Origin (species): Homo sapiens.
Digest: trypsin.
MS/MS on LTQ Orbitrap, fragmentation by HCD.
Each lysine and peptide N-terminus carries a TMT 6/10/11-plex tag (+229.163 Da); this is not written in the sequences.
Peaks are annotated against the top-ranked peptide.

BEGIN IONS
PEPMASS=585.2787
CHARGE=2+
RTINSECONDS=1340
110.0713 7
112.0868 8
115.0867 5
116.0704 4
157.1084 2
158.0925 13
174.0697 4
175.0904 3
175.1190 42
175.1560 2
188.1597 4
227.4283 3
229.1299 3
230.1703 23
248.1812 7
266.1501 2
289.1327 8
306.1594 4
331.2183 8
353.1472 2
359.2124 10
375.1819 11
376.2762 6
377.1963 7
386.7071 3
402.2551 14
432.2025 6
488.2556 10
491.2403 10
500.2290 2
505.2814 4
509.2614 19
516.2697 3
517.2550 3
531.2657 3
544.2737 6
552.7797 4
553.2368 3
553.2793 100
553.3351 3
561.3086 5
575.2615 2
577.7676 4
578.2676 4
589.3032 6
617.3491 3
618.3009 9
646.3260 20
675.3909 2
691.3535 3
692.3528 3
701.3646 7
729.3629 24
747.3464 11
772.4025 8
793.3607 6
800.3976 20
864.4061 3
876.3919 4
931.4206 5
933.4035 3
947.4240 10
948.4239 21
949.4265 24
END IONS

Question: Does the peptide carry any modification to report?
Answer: Yes, record oxidation on M5.

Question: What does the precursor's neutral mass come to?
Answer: 1168.543 Da; that is (m/z − 1.00728) times 2.

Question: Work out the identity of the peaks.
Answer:
175.1190  y(1) +R
306.1594  y(2) +M
377.1963  y(3) +A
359.2124  b(1) +E
488.2556  b(2) +E
589.3032  b(3) +T
646.3260  b(4) +G
793.3607  b(5) +M[Oxidation]
157.1084  y(1)-H2O
158.0925  y(1)-NH3
289.1327  y(2)-NH3
517.2550  y(5)-CH4SO
618.3009  y(6)-CH4SO
747.3464  y(7)-CH4SO
729.3629  b(5)-CH4SO
800.3976  b(6)-CH4SO
331.2183  a(1)
561.3086  a(3)
553.2793  precursor-CH4SO^2
112.0868  R-NH3 immonium
230.1703  tag ion

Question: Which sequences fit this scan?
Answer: EETGM[Oxidation]AMR, very strong